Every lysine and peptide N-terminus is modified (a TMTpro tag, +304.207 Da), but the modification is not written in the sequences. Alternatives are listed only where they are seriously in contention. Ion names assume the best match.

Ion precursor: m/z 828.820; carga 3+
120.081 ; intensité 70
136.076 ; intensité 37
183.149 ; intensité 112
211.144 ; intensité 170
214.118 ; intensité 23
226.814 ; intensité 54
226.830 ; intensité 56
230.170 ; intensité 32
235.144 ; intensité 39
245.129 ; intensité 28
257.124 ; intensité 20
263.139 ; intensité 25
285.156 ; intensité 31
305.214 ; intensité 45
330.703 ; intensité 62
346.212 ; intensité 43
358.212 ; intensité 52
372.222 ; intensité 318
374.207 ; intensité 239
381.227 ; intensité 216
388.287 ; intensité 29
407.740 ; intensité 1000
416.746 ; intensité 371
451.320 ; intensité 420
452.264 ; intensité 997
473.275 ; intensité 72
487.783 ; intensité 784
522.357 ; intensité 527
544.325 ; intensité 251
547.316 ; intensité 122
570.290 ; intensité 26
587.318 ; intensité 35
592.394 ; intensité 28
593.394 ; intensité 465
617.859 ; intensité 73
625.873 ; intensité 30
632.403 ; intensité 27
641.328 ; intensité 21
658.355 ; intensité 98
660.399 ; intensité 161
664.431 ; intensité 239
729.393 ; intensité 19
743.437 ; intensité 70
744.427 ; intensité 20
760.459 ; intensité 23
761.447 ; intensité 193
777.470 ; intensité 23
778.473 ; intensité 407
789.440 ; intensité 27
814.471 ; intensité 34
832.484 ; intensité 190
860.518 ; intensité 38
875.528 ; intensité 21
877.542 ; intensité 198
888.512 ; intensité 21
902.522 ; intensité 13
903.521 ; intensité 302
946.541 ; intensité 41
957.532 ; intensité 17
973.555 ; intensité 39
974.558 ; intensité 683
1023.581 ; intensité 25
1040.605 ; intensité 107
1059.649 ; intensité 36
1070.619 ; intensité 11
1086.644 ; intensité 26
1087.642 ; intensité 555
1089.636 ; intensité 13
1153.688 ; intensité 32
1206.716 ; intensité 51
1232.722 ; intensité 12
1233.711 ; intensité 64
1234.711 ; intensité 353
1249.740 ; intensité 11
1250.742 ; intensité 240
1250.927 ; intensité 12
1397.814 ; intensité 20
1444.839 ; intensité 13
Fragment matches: 120.081 imm(F), 136.076 imm(Y), 183.149 int(PL-CO), 211.144 int(PL), 214.118 int(VN), 235.144 int(YV-CO), 245.129 int(FP), 257.124 int(NAA), 263.139 int(YV), 285.156 int(VNA), 305.214 intact tag, 358.212 int(LFP), 374.207 int(PLY), 381.227 y5-NH3^2, 451.320 y1, 473.275 int(PLYV), 522.357 y2, 547.316 b2, 587.318 int(PLYVN), 593.394 y3, 625.873 y9^2, 632.403 a3, 658.355 int(PLYVNA), 660.399 b3, 664.431 y4, 743.437 b4-H2O, 744.427 b4-NH3, 761.447 b4, 778.473 y5, 814.471 b5-H2O, 832.484 b5, 860.518 y6-NH3, 875.528 a6, 877.542 y6, 903.521 b6, 957.532 b7-NH3, 974.558 b7, 1023.581 y7-NH3, 1040.605 y7, 1059.649 a8, 1070.619 b8-NH3, 1087.642 b8, 1153.688 y8, 1206.716 a9, 1233.711 y9-NH3, 1234.711 b9, 1250.742 y9, 1397.814 y10, 1444.839 b11
Assignment: NQLTAAALFPLYVNAAAK [0.99]
Modified residues: only the fixed ones; Molecular formula: C103[13C]14H188N24[15N]4O30; Share of listed intensity explained: 61%; Bond coverage: 16 of 17; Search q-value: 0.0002; Residues whose order the peaks leave open: N1-Q2

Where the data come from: Protein digestion was performed with trypsin. The measurements were made on Orbitrap Fusion Lumos.